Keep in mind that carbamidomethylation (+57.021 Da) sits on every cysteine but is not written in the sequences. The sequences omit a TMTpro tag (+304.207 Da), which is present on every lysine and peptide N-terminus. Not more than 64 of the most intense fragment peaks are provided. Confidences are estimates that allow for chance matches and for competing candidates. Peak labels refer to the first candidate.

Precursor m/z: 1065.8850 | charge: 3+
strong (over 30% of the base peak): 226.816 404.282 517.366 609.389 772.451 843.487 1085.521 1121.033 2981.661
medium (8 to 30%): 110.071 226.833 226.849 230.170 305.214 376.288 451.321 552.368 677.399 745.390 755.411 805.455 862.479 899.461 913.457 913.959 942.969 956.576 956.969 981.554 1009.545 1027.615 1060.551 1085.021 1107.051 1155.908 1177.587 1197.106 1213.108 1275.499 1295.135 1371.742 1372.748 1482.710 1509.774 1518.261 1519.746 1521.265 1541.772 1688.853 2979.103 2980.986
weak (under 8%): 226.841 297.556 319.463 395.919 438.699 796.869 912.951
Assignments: 451.321 -> y1 | 552.368 -> y2 | 609.389 -> y3 | 772.451 -> y4 | 843.487 -> y5 | 956.576 -> y6 | 1027.615 -> y7 | 1371.742 -> y10 | 404.282 -> b1 | 517.366 -> b2 | 677.399 -> b3 | 805.455 -> b4 | 862.479 -> b5 | 1009.545 -> b6 | 912.951 -> b14^2 | 1085.021 -> b17^2 | 376.288 -> a1 | 981.554 -> a6 | 110.071 -> imm H | 305.214 -> tag ion | 913.457 -> b14^2 M+1 | 913.959 -> b14^2 M+2 | 1085.521 -> b17^2 M+1 | 1372.748 -> y10 M+1
Call: VICQGFTGSQGTFHSEQAIAYGTK
ID confidence: 0.99
Alternatives: none close
Modifications: only the fixed ones
Formula: C129[13C]14H221N33[15N]4O43S
Mass error: +0.5 ppm
Intensity explained: 56%
Cleavages seen: 14 of 23
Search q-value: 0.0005
Neutral mass: 3194.633 Da

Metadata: Digestion was done with trypsin. The peptides were measured on Orbitrap Fusion Lumos.